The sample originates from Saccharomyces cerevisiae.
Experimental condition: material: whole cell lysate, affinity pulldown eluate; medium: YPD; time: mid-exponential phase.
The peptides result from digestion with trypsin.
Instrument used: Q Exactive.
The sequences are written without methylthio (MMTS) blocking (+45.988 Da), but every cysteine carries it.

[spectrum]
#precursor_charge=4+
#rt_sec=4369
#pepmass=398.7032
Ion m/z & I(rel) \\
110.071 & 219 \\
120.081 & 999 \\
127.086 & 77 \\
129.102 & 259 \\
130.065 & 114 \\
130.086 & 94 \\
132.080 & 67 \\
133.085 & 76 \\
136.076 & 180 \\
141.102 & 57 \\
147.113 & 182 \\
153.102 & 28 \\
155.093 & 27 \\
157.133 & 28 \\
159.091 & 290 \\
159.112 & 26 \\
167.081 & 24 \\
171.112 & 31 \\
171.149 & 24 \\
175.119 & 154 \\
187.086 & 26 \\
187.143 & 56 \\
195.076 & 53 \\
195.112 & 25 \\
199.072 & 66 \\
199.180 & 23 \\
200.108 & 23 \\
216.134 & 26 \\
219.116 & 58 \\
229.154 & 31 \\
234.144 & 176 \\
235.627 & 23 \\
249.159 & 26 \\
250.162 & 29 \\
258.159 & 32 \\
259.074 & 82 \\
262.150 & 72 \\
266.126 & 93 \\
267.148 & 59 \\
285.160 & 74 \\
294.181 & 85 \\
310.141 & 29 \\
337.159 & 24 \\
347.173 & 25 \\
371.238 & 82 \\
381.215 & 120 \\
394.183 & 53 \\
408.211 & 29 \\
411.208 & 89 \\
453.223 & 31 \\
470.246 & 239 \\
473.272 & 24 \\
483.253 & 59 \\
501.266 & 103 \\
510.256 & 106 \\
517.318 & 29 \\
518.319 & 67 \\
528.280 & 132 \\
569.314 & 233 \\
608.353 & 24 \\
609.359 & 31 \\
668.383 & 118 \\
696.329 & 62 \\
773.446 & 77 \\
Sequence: KLDGSFEM(ox)VVAHSR (high, 99%)
Mods: oxidation on M8
Monoisotopic mass: 1590.7824 Da
Bond coverage: 8 of 13
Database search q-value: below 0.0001
Source protein: NADPH--cytochrome P450 reductase (NCP1, P16603)
Location: 598-611
Organism: Saccharomyces cerevisiae
Fragment assignments: [(120.081, "imm F"), (470.246, "y4"), (569.314, "y5"), (110.071, "imm H"), (175.119, "y1"), (668.383, "y6"), (501.266, "b5"), (285.160, "y5(2+)"), (262.150, "y2"), (483.253, "b5-H2O"), (171.112, "internal-VA"), (453.223, "y4-NH3"), (408.211, "y7(2+)"), (473.272, "a5"), (200.108, "y3(2+)"), (235.627, "y4(2+)")]